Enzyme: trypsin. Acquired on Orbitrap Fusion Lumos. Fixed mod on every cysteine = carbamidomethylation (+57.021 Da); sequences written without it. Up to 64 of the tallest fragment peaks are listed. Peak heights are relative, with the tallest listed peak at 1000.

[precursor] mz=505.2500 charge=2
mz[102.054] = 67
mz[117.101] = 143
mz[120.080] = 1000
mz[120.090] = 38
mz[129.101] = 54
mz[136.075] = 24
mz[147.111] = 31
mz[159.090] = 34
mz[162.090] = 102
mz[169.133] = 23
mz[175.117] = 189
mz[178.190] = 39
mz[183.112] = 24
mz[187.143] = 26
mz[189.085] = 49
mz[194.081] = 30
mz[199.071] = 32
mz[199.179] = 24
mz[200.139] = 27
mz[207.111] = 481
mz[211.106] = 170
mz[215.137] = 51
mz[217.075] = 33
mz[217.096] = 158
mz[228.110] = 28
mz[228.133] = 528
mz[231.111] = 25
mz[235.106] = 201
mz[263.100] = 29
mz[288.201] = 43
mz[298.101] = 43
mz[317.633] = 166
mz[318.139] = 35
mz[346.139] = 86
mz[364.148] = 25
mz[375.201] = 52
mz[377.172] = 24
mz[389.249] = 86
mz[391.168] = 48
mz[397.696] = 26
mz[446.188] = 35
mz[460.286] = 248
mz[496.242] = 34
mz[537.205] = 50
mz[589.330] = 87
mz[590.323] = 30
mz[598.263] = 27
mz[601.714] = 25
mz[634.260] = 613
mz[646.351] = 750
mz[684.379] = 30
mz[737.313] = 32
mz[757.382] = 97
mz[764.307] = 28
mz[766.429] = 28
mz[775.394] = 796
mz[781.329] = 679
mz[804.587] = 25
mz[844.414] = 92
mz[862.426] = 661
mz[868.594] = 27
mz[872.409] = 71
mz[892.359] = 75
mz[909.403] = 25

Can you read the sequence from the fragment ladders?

Since the precursor at m/z 505.2500 has charge 2+, its neutral mass is 1008.485 Da.

y ladder (C-terminus first), start = water + proton (19.018):
y1 175.117: +156.099 = R
y2 288.201: +113.084 = L/I
y3 389.249: +101.048 = T
y4 460.286: +71.037 = A
y5 589.330: +129.044 = E
y6 646.351: +57.021 = G
y7 775.394: +129.043 = E
y8 862.426: +87.032 = S
Gap between the last y ion and the whole peptide (MH+): 147.07 = F

Take a proton (1.007) as the start and read the b series from the N-terminus:
b2 235.106: +234.099 = possibly A + Y, or F + S, or H + P
b3 364.148: +129.042 = E

The peptide in the match is FSEGEATLR, at 1008.488 Da by calculation. The mass differences alone cannot distinguish L from I.

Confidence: firm
Fragment assignments: 102.054 = E immonium | 120.080 = F immonium | 175.117 = y1 | 187.143 = int(TL-CO) | 207.111 = a2 | 215.137 = int(TL) | 217.096 = b2-H2O | 235.106 = b2 | 288.201 = y2 | 346.139 = b3-H2O | 364.148 = b3 | 389.249 = y3 | 460.286 = y4 | 496.242 = precursor-H2O++ | 589.330 = y5 | 646.351 = y6 | 757.382 = y7-H2O | 775.394 = y7 | 844.414 = y8-H2O | 862.426 = y8